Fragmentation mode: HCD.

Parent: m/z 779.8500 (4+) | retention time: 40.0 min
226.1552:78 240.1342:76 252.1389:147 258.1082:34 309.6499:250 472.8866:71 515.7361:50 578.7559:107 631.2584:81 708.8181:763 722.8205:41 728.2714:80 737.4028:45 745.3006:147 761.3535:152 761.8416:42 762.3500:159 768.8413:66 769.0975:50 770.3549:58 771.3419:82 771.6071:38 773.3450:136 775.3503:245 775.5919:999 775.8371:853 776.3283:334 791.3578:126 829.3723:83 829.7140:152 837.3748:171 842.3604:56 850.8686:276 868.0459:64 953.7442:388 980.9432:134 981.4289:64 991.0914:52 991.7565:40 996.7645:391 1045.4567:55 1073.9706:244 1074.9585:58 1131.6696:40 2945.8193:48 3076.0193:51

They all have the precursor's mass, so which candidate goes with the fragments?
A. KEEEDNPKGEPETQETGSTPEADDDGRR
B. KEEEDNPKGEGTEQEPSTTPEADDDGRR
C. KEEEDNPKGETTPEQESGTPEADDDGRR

It's B: KEEEDNPKGEGTEQEPSTTPEADDDGRR.

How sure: 0.99
Peak identities: {"252.1389": "y4 2+", "309.6499": "y5 2+", "515.7361": "y9 2+", "708.8181": "y13 2+", "472.8866": "y13 3+", "773.3450": "y14 2+", "837.3748": "y15 2+", "980.9432": "y18 2+", "1045.4567": "y19 2+", "1073.9706": "y20 2+", "791.3578": "y22 3+", "829.3723": "y23 3+", "953.7442": "y26 3+", "996.7645": "y27 3+", "631.2584": "b5", "745.3006": "b6", "842.3604": "b7", "578.7559": "b10 2+", "850.8686": "b15 2+", "981.4289": "b27 3+", "240.1342": "b2-H2O", "728.2714": "b6-NH3", "775.3503": "precursor-H2O 4+", "775.5919": "precursor-NH3 4+", "226.1552": "internal PK", "258.1082": "internal EQ", "775.8371": "precursor-NH3 4+ M+1", "829.7140": "y23 3+ M+1"}